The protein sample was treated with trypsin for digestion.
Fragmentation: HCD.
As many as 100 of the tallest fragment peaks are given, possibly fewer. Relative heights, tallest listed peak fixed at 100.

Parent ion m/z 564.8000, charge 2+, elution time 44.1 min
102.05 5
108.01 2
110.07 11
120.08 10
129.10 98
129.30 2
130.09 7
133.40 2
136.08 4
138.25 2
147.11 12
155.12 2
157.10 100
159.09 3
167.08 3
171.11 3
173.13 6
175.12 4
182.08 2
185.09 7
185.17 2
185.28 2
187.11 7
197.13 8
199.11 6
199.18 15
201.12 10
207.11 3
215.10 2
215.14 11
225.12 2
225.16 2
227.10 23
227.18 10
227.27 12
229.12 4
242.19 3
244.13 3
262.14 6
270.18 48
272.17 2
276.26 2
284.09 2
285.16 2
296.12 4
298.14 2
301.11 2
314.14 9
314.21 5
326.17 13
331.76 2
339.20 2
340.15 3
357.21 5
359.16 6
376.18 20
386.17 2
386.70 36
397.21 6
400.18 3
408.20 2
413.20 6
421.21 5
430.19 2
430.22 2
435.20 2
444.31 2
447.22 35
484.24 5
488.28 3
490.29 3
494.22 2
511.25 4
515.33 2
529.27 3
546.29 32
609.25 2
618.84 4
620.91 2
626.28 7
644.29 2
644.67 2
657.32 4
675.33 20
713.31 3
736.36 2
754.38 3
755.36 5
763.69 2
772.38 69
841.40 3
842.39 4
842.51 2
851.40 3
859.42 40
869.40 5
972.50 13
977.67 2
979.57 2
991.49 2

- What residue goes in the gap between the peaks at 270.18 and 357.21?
  Difference 87.03, in line with serine (S) (residue mass 87.03).

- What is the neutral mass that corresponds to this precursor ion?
  Evaluating 2 × (m/z − 1.00728) gives 1127.585 Da.

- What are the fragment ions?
  147.11,y_1
262.14,y_2
376.18,y_3
447.22,y_4
546.29,y_5
675.33,y_6
772.38,y_7
386.70,y_7^2
859.42,y_8
430.22,y_8^2
972.50,y_9
157.10,b_1
270.18,b_2
357.21,b_3
130.09,y_1-NH3
244.13,y_2-H2O
359.16,y_3-NH3
430.19,y_4-NH3
657.32,y_6-H2O
754.38,y_7-H2O
755.36,y_7-NH3
841.40,y_8-H2O
842.39,y_8-NH3
421.21,y_8-H2O^2
339.20,b_3-H2O
129.10,a_1
242.19,a_2
167.08,internal-SP-H2O
171.11,internal-VA
173.13,internal-LS-CO
185.09,internal-SP
199.11,internal-PE-CO
201.12,internal-LS
227.10,internal-PE
229.12,internal-EV
285.16,internal-VAN
296.12,internal-SPE-H2O
301.11,internal-AND
314.14,internal-SPE
326.17,internal-PEV
397.21,internal-PEVA
400.18,internal-VAND
413.20,internal-SPEV
511.25,internal-PEVAN
626.28,internal-PEVAND
102.05,imm. E

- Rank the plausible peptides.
  [+43.0058]-LLSPEVANDK
Conf.: 0.85
Lower-ranked matches: none close

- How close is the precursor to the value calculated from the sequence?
  Using the theoretical m/z of 564.7984, one obtains an error of +2.8 ppm.

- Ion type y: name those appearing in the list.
  y1, y2, y3, y4, y5, y6, y7, y8 and y9.

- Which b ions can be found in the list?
  b1, b2 and b3.

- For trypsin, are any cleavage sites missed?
  None present.